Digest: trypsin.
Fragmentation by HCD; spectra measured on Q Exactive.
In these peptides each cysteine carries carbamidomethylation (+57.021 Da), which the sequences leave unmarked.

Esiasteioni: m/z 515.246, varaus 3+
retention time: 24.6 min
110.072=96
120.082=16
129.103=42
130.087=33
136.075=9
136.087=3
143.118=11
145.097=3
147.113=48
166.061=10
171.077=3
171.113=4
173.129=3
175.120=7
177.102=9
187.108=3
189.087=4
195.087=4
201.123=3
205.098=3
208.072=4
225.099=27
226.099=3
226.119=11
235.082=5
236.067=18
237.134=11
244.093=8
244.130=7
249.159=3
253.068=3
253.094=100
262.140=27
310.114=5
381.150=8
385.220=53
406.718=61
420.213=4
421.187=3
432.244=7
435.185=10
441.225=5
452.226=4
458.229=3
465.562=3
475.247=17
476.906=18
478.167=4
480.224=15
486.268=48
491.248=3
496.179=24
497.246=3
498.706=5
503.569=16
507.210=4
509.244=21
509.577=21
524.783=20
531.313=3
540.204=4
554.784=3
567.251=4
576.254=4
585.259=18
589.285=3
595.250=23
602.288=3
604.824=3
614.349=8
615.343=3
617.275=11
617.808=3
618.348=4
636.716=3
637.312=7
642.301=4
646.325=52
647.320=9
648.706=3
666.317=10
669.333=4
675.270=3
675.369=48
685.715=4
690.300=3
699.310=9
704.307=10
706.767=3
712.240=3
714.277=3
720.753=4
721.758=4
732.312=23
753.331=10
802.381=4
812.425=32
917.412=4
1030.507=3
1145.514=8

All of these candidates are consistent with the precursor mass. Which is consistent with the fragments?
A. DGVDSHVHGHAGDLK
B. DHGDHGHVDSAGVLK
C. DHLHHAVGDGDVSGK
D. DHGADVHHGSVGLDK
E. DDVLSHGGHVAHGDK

D

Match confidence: secure
Identified fragments: 253.09 = b2, 110.07 = imm H, 406.72 = y8++, 646.33 = y13++, 675.37 = y7, 147.11 = y1, 129.10 = y1-H2O, 130.09 = y1-NH3, 812.43 = y8, 225.10 = a2, 262.14 = y2, 496.18 = b5, 732.31 = b7, 595.25 = b6, 509.58 = p-NH3+++, 509.24 = p-H2O+++, 524.78 = y10++, 476.91 = y14+++, 585.26 = b12++, 475.25 = y9++, 143.12 = int. GL-CO, 237.13 = int. VH, 435.19 = b8++, 704.31 = a7, 699.31 = b14++, 244.09 = int. GAD, 381.15 = b4, 244.13 = y2-H2O, 432.24 = y4, 637.31 = y13-H2O++, 310.11 = b3, 235.08 = b2-H2O, 171.11 = int. GL, 507.21 = b10++, 478.17 = b5-H2O, 576.25 = b12-H2O++, 618.35 = y6, 567.25 = a6, 195.09 = int. HG, 690.30 = b14-H2O++, 187.11 = int. SV, 617.81 = y12++, 531.31 = y5